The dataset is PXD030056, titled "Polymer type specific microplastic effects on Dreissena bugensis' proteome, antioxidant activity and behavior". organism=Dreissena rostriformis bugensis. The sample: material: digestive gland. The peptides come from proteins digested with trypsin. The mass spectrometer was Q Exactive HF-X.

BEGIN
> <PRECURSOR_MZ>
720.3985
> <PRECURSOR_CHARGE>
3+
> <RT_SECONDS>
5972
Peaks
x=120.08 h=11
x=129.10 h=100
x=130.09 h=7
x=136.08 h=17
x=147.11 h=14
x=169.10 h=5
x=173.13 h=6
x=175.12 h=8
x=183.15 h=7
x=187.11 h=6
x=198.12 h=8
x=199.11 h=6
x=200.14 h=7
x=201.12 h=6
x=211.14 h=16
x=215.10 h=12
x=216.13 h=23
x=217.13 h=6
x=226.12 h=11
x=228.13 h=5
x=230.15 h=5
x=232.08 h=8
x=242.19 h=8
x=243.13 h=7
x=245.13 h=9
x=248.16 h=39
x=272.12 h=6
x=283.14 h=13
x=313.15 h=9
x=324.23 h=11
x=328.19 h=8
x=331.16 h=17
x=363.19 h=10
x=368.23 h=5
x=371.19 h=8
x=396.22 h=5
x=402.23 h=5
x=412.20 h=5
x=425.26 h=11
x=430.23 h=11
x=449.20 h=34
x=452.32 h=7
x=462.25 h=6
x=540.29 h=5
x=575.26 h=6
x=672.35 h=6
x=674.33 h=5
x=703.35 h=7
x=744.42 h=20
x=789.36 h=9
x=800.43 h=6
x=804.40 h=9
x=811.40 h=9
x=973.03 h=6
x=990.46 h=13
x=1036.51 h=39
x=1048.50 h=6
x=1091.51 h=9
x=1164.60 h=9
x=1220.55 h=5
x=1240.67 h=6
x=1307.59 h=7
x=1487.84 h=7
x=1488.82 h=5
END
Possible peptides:
1) SKDVIEPLLKPQWYVDTK	0.99
Modifications: none
Elemental formula: C101H159N23O29
Monoisotopic mass: 2158.1674 Da
Share of listed intensity explained: 60%
Bonds covered: 11 of 17
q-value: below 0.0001
Neutral mass: 2158.174 Da
Residues whose order the peaks leave open: S1-K2, I5-E6, P7-L9, P11-Q12, W13-Y14
Fragment ions:
129.10,y1-H2O
1036.51,y8
248.16,y2
216.13,b2
744.42,y12++
331.16,b3
136.08,immonium Y
147.11,y1
324.23,internal PLL
430.23,b4
363.19,y3
313.15,b3-H2O
811.40,y6
789.36,internal PQWYVD
1164.60,y9
328.19,internal DVI
198.12,b2-H2O
1487.84,y12
130.09,y1-NH3
452.32,internal PLLK
575.26,internal PQWY
199.11,b2-NH3
462.25,y4
672.35,b6
800.43,y13-NH3++
674.33,internal PQWYV
402.23,a4
230.15,y2-H2O
540.29,internal KPQW
412.20,internal PQW